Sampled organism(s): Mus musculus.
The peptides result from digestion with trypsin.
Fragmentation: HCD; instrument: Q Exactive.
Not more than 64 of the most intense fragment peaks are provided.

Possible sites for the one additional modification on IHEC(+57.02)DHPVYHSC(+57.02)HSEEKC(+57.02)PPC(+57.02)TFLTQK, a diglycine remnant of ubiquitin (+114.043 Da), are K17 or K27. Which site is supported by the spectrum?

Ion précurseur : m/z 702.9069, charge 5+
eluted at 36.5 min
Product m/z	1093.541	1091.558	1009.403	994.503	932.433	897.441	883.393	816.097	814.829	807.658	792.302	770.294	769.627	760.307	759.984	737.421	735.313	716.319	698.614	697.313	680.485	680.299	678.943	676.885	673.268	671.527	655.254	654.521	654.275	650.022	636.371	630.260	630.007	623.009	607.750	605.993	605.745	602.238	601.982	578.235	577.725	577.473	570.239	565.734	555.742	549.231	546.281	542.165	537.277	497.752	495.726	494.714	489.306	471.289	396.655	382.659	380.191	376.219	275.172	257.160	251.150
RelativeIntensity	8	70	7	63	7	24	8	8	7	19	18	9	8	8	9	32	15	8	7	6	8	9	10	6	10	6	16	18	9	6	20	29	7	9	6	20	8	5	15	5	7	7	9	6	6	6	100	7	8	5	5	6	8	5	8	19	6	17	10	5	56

Agreement with y9^2 at 546.281, y8 at 994.503 and y9 at 1091.558 is found for K17 but not for K27. The position is K17, as in IHEC(+57.02)DHPVYHSC(+57.02)HSEEK(+114.04)C(+57.02)PPC(+57.02)TFLTQK.

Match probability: 0.99
Ion assignments: 275.172 y2, 376.219 y3, 489.306 y4, 636.371 y5, 737.421 y6, 897.441 y7, 994.503 y8, 497.752 y8^2, 1091.558 y9, 546.281 y9^2, 251.150 b2, 380.191 b3, 655.254 b5, 792.302 b6, 396.655 b6^2, 494.714 b8^2, 630.260 b15^3, 1009.403 b16^2, 673.268 b16^3, 257.160 y2-H2O, 471.289 y4-H2O, 537.277 y9-H2O^2, 542.165 internal-HEC(+57.02)D